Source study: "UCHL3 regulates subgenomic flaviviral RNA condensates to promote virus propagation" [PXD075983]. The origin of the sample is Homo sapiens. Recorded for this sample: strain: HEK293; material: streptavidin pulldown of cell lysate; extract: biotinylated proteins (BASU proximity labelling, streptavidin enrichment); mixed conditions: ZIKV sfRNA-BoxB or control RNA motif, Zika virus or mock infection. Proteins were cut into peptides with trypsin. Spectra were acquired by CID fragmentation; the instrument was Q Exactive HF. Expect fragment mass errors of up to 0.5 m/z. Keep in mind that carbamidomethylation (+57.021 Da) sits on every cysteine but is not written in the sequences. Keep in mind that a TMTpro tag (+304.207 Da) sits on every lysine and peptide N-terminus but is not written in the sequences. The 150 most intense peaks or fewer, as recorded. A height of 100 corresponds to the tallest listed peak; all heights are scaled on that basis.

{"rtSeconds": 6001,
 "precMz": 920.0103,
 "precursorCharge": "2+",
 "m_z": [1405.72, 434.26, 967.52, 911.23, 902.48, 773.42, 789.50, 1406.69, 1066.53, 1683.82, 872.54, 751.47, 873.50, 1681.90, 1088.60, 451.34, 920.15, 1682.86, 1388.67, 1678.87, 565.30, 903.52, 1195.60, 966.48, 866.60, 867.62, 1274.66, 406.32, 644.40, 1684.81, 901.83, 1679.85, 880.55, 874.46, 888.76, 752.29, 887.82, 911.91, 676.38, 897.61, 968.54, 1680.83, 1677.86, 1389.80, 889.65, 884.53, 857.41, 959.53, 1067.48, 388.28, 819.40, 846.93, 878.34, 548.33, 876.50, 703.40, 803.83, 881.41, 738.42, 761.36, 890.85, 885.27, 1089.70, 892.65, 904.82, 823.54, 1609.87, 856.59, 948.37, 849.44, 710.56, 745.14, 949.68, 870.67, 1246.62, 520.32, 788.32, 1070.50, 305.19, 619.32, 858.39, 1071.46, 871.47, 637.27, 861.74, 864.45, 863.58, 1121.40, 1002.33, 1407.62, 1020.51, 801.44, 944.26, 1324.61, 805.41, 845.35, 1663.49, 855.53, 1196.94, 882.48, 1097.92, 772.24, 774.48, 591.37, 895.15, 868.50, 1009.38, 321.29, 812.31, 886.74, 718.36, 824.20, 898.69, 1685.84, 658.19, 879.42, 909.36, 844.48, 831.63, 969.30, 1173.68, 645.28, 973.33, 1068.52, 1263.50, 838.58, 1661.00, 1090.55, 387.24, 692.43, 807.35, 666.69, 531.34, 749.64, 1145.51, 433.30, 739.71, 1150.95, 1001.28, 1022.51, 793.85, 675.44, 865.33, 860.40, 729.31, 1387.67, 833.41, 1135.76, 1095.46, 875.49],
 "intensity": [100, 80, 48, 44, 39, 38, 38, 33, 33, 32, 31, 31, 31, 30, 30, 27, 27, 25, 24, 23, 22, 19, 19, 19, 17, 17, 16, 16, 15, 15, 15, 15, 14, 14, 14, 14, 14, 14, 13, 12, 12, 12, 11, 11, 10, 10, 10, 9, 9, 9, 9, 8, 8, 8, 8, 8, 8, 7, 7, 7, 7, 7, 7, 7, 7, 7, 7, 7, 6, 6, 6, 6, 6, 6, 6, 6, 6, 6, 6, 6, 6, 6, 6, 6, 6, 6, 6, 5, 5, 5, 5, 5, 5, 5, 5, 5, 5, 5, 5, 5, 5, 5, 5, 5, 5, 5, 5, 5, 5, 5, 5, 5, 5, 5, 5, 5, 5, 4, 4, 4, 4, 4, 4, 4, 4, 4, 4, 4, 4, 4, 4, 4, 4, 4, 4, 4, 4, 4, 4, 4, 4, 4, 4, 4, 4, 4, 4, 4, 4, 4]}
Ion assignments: 451.34 [y1], 565.30 [y2], 751.47 [y3], 880.55 [y4], 967.52 [y5], 1066.53 [y6], 1195.60 [y7], 1405.72 [y9], 434.26 [b1], 531.34 [b2], 644.40 [b3], 773.42 [b4], 872.54 [b5], 959.53 [b6], 1088.60 [b7], 1274.66 [b8], 1388.67 [b9], 433.30 [y1-H2O], 548.33 [y2-NH3], 1070.50 [b7-H2O], 406.32 [a1], 844.48 [a5], 1246.62 [a8], 911.23 [precursor-H2O^2+], 645.28 [b3 iso1], 752.29 [y3 iso1], 774.48 [b4 iso1], 881.41 [y4 iso1], 968.54 [y5 iso1], 1067.48 [y6 iso1], 1089.70 [b7 iso1], 1389.80 [b9 iso1], 1406.69 [y9 iso1]
Rank 1: EPLEVSEWNK [high]
Intensity explained: 43%
Backbone bonds with an ion: 9 of 9
From protein: Zinc finger homeobox protein 4 (ZFHX4, Q86UP3)
Residues: 1308-1317
Organism: Homo sapiens
Residues whose order the peaks leave open: none